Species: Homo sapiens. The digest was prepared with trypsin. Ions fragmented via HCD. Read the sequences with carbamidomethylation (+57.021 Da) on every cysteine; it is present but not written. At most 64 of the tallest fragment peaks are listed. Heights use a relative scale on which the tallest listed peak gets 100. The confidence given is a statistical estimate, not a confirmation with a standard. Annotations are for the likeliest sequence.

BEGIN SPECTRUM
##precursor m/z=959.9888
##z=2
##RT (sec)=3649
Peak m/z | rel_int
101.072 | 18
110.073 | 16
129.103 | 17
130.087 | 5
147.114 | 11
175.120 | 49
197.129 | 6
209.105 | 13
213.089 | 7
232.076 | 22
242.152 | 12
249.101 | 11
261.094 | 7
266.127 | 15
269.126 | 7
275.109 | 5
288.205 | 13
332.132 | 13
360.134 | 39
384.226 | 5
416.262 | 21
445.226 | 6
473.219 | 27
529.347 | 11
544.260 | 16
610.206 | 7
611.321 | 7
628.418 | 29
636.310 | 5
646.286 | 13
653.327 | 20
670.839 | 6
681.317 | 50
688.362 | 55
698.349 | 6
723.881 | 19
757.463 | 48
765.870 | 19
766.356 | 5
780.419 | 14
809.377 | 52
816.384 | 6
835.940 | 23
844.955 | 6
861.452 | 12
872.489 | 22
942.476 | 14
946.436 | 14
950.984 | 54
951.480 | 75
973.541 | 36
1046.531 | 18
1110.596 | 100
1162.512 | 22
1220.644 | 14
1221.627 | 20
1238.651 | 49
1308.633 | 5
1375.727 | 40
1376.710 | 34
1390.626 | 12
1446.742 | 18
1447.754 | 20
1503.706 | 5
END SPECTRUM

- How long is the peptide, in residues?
  Peptide length = 16 residues.

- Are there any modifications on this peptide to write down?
  Yes; deamidation on Q11.

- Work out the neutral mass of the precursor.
  1917.963 Da, the result of (m/z minus 1.00728) times 2.

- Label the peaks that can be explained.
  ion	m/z
y1	175.120
y2	288.205
y3	416.262
y4	529.347
y5	628.418
y6	757.463
y7	872.489
y8	973.541
y9	1110.596
y10	1238.651
y11	1375.727
y11²⁺	688.362
y12	1446.742
y12²⁺	723.881
y13²⁺	780.419
b2	232.076
b3	360.134
b4	473.219
b5	544.260
b6	681.317
b7	809.377
b8	946.436
b10	1162.512
b11²⁺	646.286
b12	1390.626
b13	1503.706
b14²⁺	816.384
y10-H2O	1220.644
y10-NH3	1221.627
y10-NH3²⁺	611.321
y14-NH3²⁺	835.940
a4	445.226
a6	653.327
precursor-H2O²⁺	950.984
precursor-NH3²⁺	951.480
internal AH	209.105
internal QL	242.152
internal HQ	266.127
imm Q	101.072
imm H	110.073
y12 iso1	1447.754

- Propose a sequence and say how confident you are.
  #1 ACQLAHQHTDQ[Deamidated]VIQLR, firm